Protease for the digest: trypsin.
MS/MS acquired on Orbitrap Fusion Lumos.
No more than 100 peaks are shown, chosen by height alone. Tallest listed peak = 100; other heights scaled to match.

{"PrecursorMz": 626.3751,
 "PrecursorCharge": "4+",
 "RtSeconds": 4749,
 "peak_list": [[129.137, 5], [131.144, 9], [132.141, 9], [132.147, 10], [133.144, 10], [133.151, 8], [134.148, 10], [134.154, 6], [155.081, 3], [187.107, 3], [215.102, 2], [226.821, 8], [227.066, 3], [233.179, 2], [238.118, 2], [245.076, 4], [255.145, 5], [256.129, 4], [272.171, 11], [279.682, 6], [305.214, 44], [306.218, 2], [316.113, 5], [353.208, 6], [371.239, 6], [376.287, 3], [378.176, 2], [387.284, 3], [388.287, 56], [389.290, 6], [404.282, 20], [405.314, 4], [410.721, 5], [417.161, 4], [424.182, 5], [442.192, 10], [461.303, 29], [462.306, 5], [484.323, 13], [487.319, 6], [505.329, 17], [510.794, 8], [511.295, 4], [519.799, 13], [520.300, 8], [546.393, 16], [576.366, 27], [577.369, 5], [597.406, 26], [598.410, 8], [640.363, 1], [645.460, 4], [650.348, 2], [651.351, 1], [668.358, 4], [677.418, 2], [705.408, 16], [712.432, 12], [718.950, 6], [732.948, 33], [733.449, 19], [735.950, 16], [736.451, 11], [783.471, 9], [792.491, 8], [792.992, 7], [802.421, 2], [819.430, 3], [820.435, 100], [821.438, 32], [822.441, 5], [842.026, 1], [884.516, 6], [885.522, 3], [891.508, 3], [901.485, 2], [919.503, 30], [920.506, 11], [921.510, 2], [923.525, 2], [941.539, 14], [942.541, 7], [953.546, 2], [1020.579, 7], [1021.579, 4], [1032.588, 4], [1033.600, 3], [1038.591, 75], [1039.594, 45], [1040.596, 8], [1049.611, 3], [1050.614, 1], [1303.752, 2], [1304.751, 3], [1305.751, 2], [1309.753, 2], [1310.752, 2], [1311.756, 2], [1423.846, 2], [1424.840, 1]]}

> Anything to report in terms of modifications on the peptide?
Yes, this peptide has a TMTpro tag on the N-terminus and a TMTpro tag on K8.

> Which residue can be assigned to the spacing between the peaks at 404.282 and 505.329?
The match is threonine (T): gap 101.047, residue mass 101.048.

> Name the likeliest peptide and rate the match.
1. (+304.21)-VTAEDVLK(+304.21)PGTADILVPR	99%

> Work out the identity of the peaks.
820.435 -> b5, 1038.591 -> y10, 1039.594 -> y10 iso1, 305.214 -> intact tag, 732.948 -> b8^2, 821.438 -> b5 iso1, 919.503 -> b6, 576.366 -> b3, 597.406 -> y5, 404.282 -> b1, 733.449 -> b8^2 iso1, 505.329 -> b2, 735.950 -> y11^2, 546.393 -> LK(+304.21) internal, 705.408 -> b4, 941.539 -> y9, 484.323 -> y4, 519.799 -> y10^2, 712.432 -> y6, 272.171 -> y2, 920.506 -> b6 iso1, 736.451 -> y11^2 iso1, 132.147 -> tag reporter, 134.148 -> tag reporter, 133.144 -> tag reporter, 442.192 -> PGTAD internal, 132.141 -> tag reporter, 783.471 -> y7, 131.144 -> tag reporter, 1040.596 -> y10 iso2, 520.300 -> y10^2 iso1, 133.151 -> tag reporter, 598.410 -> y5 iso1, 792.491 -> y12^2, 510.794 -> y10-H2O^2, 1020.579 -> y10-H2O, 942.541 -> y9 iso1, 792.992 -> y12^2 iso1, 371.239 -> y3, 884.516 -> y8, 487.319 -> b2-H2O, 134.154 -> tag reporter, 129.137 -> tag reporter, 577.369 -> b3 iso1, 316.113 -> AED internal, 822.441 -> b5 iso2, 255.145 -> y2-NH3, 256.129 -> PGT internal, 1032.588 -> b7, 245.076 -> ED internal, 417.161 -> TAED internal, 511.295 -> y10-H2O^2 iso1, 645.460 -> VLK(+304.21) internal, 1021.579 -> y10-H2O iso1, 155.081 -> PG internal, 376.287 -> a1, 227.066 -> ED-H2O internal, 891.508 -> a6, 187.107 -> DV-CO internal, 1033.600 -> b7 iso1, 885.522 -> y8 iso1, 306.218 -> intact tag iso1, 215.102 -> DV internal, 238.118 -> PGT-H2O internal, 921.510 -> b6 iso2, 923.525 -> y9-H2O, 901.485 -> b6-H2O, 677.418 -> a4, 802.421 -> b5-H2O, 953.546 -> b13^2, 842.026 -> y13^2

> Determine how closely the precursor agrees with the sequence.
Using the theoretical m/z of 626.3751, one obtains an error of -0.1 ppm.

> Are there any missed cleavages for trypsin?
It has none.

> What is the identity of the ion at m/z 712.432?
m/z 712.432, ion y6, the last 6 residues (DILVPR), charge 1+.

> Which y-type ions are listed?
y2, y3, y4, y5, y6, y7, y8, y9, y10, y11, y12 and y13.